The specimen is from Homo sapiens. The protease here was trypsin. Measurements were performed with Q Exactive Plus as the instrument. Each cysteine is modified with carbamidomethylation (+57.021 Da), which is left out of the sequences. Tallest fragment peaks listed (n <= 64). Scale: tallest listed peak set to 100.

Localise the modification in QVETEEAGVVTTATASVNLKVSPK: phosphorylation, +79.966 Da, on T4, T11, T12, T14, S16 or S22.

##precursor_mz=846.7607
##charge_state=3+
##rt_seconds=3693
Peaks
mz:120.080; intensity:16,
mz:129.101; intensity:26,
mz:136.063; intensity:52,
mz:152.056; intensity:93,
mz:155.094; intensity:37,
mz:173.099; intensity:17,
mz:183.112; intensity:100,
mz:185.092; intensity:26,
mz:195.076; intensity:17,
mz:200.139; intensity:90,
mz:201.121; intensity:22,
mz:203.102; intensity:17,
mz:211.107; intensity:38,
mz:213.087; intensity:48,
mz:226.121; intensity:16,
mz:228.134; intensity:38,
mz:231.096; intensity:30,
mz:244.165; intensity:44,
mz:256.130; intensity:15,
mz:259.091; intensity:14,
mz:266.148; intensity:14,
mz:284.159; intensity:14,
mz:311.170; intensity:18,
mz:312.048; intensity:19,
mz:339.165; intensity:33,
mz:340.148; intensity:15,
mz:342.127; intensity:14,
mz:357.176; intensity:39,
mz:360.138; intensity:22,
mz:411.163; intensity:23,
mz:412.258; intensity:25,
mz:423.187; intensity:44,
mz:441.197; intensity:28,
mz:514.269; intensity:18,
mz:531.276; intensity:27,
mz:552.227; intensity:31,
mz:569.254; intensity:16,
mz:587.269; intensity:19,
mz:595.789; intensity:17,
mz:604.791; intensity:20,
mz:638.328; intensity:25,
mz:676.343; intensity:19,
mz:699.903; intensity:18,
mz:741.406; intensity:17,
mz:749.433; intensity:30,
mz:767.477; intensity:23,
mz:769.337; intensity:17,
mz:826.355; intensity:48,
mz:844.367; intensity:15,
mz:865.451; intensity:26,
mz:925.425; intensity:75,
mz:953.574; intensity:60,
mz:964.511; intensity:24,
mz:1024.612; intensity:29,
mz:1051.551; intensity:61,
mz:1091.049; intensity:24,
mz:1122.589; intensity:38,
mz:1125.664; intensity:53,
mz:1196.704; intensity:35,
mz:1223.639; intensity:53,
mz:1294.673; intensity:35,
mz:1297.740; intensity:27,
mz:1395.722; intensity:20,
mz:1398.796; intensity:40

y5 at 638.328, y7 at 865.451 and y8 at 964.511 can be explained by S22 but not by S16. With the modification on S22 there is a fit to y7 at 865.451, y9 at 1051.551 and y10 at 1122.589; with it on T14 there is not. The observation of y9 at 1051.551, y10 at 1122.589 and y11 at 1223.639 is consistent with S22 and inconsistent with T12. The modification is located at S22, i.e. QVETEEAGVVTTATASVNLKVS[Phospho]PK.

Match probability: 0.99
Fragment annotation:
y1-H2O: 129.101
internal VT-H2O: 183.112
internal TT-H2O: 185.092
a2: 200.139
internal VT: 201.121
internal TT: 203.102
b2-NH3: 211.107
internal ET-H2O: 213.087
b2: 228.134
internal ET: 231.096
y2: 244.165
internal EE: 259.091
b3-H2O: 339.165
b3-NH3: 340.148
internal ETE-H2O: 342.127
b3: 357.176
internal ETE: 360.138
y3: 411.163
y4-H3PO4: 412.258
b4-NH3: 441.197
b5-H2O: 569.254
b5: 587.269
y5: 638.328
y14-H3PO4++: 699.903
y15-H3PO4++: 749.433
y7-H3PO4: 767.477
b7-H2O: 769.337
b8-H2O: 826.355
b8: 844.367
y7: 865.451
b9-H2O: 925.425
y9-H3PO4: 953.574
y8: 964.511
y10-H3PO4: 1024.612
y9: 1051.551
y10: 1122.589
y11-H3PO4: 1125.664
y12-H3PO4: 1196.704
y11: 1223.639
y12: 1294.673
y13-H3PO4: 1297.740
y13: 1395.722
y14-H3PO4: 1398.796